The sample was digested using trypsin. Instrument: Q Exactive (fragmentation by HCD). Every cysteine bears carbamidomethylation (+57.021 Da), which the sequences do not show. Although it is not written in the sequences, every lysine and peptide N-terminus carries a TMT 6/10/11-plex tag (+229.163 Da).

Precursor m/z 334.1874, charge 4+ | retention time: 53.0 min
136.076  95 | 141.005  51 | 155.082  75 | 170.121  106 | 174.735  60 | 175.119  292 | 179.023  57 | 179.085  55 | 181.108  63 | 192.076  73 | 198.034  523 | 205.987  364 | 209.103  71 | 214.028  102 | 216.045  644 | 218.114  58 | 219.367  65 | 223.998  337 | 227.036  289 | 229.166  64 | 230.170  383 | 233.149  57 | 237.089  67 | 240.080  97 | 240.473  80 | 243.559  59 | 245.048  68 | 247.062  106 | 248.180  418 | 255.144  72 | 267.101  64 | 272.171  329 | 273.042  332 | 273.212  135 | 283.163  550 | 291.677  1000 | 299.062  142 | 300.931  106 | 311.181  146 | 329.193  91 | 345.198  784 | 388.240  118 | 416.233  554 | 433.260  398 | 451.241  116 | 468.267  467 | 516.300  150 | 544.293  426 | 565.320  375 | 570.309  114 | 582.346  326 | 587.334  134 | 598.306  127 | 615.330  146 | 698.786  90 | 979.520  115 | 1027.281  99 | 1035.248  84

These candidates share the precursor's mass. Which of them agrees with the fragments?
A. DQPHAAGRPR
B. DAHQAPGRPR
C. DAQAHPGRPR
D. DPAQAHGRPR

Option C. b and y ions matched: 4 for A, 6 for B, 9 for C and 3 for D.

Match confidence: 99%
Ions assigned: 155.082 = int PG; 175.119 = y1; 181.108 = int AH-CO; 209.103 = int AH; 230.170 = intact tag; 240.473 = y6+++; 255.144 = y2-NH3; 272.171 = y2; 283.163 = y5-NH3++; 291.677 = y5++; 311.181 = int PGR; 345.198 = b1; 388.240 = a2; 416.233 = b2; 451.241 = y8-NH3++; 468.267 = y4-NH3; 516.300 = a3; 544.293 = b3; 565.320 = y5-NH3; 582.346 = y5; 587.334 = a4; 598.306 = b4-NH3; 615.330 = b4